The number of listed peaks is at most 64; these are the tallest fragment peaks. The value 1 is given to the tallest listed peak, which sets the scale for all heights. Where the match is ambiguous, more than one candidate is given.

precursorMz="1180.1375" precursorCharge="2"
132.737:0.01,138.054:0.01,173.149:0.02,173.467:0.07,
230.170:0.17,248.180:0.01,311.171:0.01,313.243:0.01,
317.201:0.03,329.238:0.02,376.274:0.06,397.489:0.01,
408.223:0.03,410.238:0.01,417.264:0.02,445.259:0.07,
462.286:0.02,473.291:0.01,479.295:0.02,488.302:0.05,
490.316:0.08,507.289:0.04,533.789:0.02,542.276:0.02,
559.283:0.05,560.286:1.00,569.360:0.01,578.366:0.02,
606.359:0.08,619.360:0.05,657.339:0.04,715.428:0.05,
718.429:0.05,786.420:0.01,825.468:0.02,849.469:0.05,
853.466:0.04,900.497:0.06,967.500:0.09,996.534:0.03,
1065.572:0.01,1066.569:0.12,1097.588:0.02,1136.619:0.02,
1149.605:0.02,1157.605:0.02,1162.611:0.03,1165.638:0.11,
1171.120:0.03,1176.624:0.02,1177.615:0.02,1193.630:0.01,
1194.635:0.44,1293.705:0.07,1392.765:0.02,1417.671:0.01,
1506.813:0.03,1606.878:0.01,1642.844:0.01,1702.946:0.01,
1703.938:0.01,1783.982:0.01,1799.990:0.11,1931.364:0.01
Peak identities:
tag ion: 230.17
internal PVN: 311.17
b1: 317.20
y1: 376.27
internal PPVN: 408.22
internal PVNV: 410.24
a2: 417.26
b2: 445.26
y2-NH3: 473.29
y2: 490.32
internal PPVNV: 507.29
b3-H2O: 542.28
b3: 560.29
internal PPVNVV: 606.36
y3: 619.36
b4: 657.34
y4: 718.43
a6: 825.47
y5: 849.47
b6: 853.47
y14²⁺: 900.50
b7: 967.50
y6: 996.53
b8: 1066.57
y7: 1097.59
b9: 1165.64
parent-H2O²⁺: 1171.12
y8-H2O: 1176.62
y8-NH3: 1177.62
y8: 1194.64
y9: 1293.71
y10: 1392.77
y11: 1506.81
y13: 1702.95
y13+i: 1703.94
y14: 1799.99
Potential peptides:
#1 (tmt)-SQDPPVNVVPTFMVENK(tmt) - 0.99
Modified residues: a TMT 6/10/11-plex tag on the N-terminus and a TMT 6/10/11-plex tag on K17 | Formula: C100[13C]8H173N23[15N]2O31S | Calculated mass: 2358.2659 Da | Matched intensity: 84% | From protein: Actin-related protein 4 (CTHT_0055020, G0SBW4) | Location: 238-254 | Organism: Chaetomium thermophilum | Measured neutral mass: 2358.260 Da | Order not fixed by the main ion series: P5-V6

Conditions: The sample derives from Thermochaetoides thermophila. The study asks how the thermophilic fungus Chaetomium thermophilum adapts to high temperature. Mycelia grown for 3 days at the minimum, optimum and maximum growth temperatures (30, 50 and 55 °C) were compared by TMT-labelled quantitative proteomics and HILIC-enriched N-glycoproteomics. Sample details: strain: CGMCC 3.17990; material: mycelium; medium: CCM medium; time: 3 days growth; temperature: 30, 50 and 55 °C mixed in one TMT set; fraction: 5. Digested with trypsin. The fragmentation method was HCD, and the measurements were made on Q Exactive Plus.